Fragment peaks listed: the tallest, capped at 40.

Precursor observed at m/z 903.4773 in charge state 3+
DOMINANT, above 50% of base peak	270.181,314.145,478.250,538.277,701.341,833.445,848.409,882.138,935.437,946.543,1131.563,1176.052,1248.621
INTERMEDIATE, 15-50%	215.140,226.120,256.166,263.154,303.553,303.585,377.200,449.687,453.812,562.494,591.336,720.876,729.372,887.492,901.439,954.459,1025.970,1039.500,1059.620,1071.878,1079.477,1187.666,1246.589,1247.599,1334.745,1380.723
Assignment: VIGMHYFSPVDKM(+15.99)QLLEIITTEK 0.90
Molecular formula: C123H198N28O36S2; Calculated mass: 2707.3965 Da; Mass error: +5.0 ppm; Bonds covered: 16 of 22; Measured neutral mass: 2707.410 Da
Matched peaks: 215.14 [IT internal] | 270.18 [b3] | 377.20 [y3] | 478.25 [y4] | 538.28 [b5] | 591.34 [y5] | 701.34 [b6] | 833.45 [y7] | 848.41 [b7] | 882.14 [p-CH4SO+++] | 887.49 [y15++] | 935.44 [b8] | 946.54 [y8] | 1059.62 [y9] | 1131.56 [b10] | 1187.67 [y10] | 1246.59 [b11] | 1247.60 [b11 isotope] | 1248.62 [y21++] | 1334.75 [y11]

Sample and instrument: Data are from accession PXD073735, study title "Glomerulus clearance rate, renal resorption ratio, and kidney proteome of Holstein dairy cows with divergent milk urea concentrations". Sample: Bos taurus. Protease for the digest: trypsin. Acquisition was done on Q Exactive HF.